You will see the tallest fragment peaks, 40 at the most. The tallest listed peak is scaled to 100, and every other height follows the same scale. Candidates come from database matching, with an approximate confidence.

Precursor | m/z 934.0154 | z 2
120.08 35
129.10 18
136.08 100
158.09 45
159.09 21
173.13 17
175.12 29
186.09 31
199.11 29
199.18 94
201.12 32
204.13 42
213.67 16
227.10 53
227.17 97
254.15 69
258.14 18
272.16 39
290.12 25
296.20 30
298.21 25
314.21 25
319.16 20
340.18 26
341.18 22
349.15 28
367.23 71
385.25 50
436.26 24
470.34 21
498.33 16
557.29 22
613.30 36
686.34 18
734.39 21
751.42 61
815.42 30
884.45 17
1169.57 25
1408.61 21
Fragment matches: 204.13 -> y2 +GK, 319.16 -> y3 +D, 613.30 -> y5 +FF, 884.45 -> y8 +GTL, 1169.57 -> y11 +PTS, 227.17 -> b2 +II, 298.21 -> b3 +A, 385.25 -> b4 +S, 498.33 -> b5 +L, 129.10 -> y1-H2O, 367.23 -> b4-H2O, 199.18 -> a2, 254.15 -> internal IAS-H2O, 272.16 -> internal IAS, 296.20 -> internal SLL-H2O, 314.21 -> internal SLL, 557.29 -> internal PTSGTL, 120.08 -> imm. F
Peptide: IIASLLSPTSGTLFFDGK (high)
Mods: none
Chemical formula: C87H139N19O26
Monoisotopic mass: 1866.0139 Da
Error: +1.3 ppm
Taxon: Proteus mirabilis

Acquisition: Organisms in this study: Candida albicans and Proteus mirabilis HI4320. The sample: strain: HI4320; medium: KBM cell culture medium; treatment: none (unconditioned medium); time: 5 h. Proteins were cut into peptides with trypsin. Mass spectrometer used: Q Exactive HF.